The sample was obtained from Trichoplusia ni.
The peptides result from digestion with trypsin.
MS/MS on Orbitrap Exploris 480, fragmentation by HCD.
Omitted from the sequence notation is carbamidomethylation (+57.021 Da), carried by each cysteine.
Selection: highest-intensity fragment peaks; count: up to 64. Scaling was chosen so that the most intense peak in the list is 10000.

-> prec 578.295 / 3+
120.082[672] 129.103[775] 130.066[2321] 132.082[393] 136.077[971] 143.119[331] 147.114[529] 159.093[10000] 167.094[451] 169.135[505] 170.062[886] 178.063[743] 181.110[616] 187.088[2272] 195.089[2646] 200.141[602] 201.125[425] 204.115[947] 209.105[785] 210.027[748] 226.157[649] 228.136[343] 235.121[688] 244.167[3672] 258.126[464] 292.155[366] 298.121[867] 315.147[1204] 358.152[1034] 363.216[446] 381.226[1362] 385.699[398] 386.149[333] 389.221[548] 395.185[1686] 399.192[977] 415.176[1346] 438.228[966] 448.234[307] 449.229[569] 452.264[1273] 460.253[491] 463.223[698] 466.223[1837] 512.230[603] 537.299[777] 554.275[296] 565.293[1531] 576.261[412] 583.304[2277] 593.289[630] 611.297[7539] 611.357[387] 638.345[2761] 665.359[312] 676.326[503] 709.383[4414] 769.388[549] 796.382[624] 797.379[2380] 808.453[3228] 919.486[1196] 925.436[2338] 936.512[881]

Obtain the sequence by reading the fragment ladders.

The precursor, m/z 578.295 with charge state 3+, has neutral mass 1731.863 Da.

With water plus a proton (19.018) as the starting point, the y ladder from the C-terminus reads:
y1 147.114: +128.096 = K
y2 244.167: +97.053 = P
y3 381.226: +137.059 = H
y4 452.264: +71.038 = A
y5 638.345: +186.081 = W
y6 709.383: +71.038 = A
y7 808.453: +99.070 = V
y8 936.512: +128.059 = Q
From the final y ion to the full peptide (MH+): 796.36 = an open gap

b series, read from the N-terminus, starting from a proton (1.007):
b2 195.089: +194.082 = tentatively G + H, order unknown
b3 358.152: +163.063 = Y
b4 415.176: +57.024 = G
b5 512.230: +97.054 = P
b6 611.297: +99.067 = V
b7 797.379: +186.082 = W
b8 925.436: +128.057 = Q

Sequence with mass gaps: (194.082 Da)YGPVWQVAWAHPK.

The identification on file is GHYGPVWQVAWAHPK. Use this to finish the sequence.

194.082 Da is GH, whose residues add up to 194.080.
Whole peptide: calculated 1731.863 Da, measured 1731.863.

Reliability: very high
Annotation: Imm-W = 159.093 | b6 = 611.297 | y6 = 709.383 | y2 = 244.167 | y7 = 808.453 | y5 = 638.345 | b2 = 195.089 | b7 = 797.379 | b8 = 925.436 | a6 = 583.304 | internal AWAH = 466.223 | internal WAH = 395.185 | y3 = 381.226 | b4 = 415.176 | y4 = 452.264 | internal WQ = 315.147 | y8-NH3 = 919.486 | b3 = 358.152 | b7++ = 399.192 | Imm-Y = 136.077 | y8 = 936.512 | internal AH = 209.105 | y1-H2O = 129.103 | b8++ = 463.223 | internal HP = 235.121 | y2-H2O = 226.157 | b6-H2O = 593.289 | internal AH-CO = 181.110 | b5 = 512.230 | internal QV-CO = 200.141 | a7 = 769.388 | y1 = 147.114 | internal AW = 258.126 | a2 = 167.094 | y3-H2O = 363.216 | internal QV = 228.136